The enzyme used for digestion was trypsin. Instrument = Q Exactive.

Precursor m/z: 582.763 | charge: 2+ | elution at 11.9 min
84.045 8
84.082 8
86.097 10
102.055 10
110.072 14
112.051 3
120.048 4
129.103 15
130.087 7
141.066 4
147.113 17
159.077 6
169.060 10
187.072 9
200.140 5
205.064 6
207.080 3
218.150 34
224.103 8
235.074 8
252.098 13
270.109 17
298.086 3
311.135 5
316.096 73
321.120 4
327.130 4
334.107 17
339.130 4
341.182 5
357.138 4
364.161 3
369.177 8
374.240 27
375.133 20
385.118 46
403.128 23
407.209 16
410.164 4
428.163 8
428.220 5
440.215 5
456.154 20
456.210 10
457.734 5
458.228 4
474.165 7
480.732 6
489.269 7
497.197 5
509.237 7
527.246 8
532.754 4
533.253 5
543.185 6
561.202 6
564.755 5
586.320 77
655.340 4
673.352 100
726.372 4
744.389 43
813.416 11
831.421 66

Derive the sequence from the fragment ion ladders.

Given a precursor m/z of 582.763 and a charge of 2+, the neutral mass equals 1163.511 Da.

y series | from C-terminus | start H2O + H+ (19.018):
y1 147.113: +128.095 = K
y2 218.150: +71.037 = A
y(n) 374.240: +156.090 = a gap that fits R, or G + V (order open)
y(n) 489.269: +115.029 = D
y(n) 586.320: +97.051 = P
y(n) 673.352: +87.032 = S
y(n) 744.389: +71.037 = A
y(n) 831.421: +87.032 = S
How far from the last y ion to MH+? 333.10 = a gap that fits M(+15.99) + W (order open)

b-ion series, N-terminus onward, starting at 1.007 (a proton):
b(n) 187.072: +186.065 = a gap that fits W, or A + D, or E + G (order open)
b(n) 334.107: +147.035 = M(+15.99)

Together the steps give [gap 186.065]M(+15.99)SASPD[gap 156.090]AK, with each open stretch written as its mass.

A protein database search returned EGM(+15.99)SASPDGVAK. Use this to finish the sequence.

- EG: calculated 186.064, observed 186.065
- GV: calculated 156.090, observed 156.090
Whole peptide: calculated 1163.513 Da, measured 1163.511.

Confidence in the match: very strong
Peaks accounted for:
84.045	immonium E-H2O
84.082	immonium K-NH3
102.055	a1
129.103	y1-H2O
130.087	y1-NH3
147.113	y1
159.077	a2
169.060	b2-H2O
187.072	b2
200.140	y2-H2O
205.064	internal-GM(+15.99)
207.080	internal-M(+15.99)S-CO
218.150	y2
235.074	internal-M(+15.99)S
270.109	b3-CH4SO
316.096	b3-H2O
334.107	b3
357.138	b4-CH4SO
369.177	internal-PDGV
374.240	y4
403.128	b4-H2O
407.209	y9-H2O²⁺
440.215	internal-PDGVA
474.165	b5-H2O
480.732	y10-H2O²⁺
489.269	y5
509.237	y11-H2O²⁺
561.202	b6-H2O
586.320	y6
655.340	y7-H2O
673.352	y7
726.372	y8-H2O
744.389	y8
813.416	y9-H2O
831.421	y9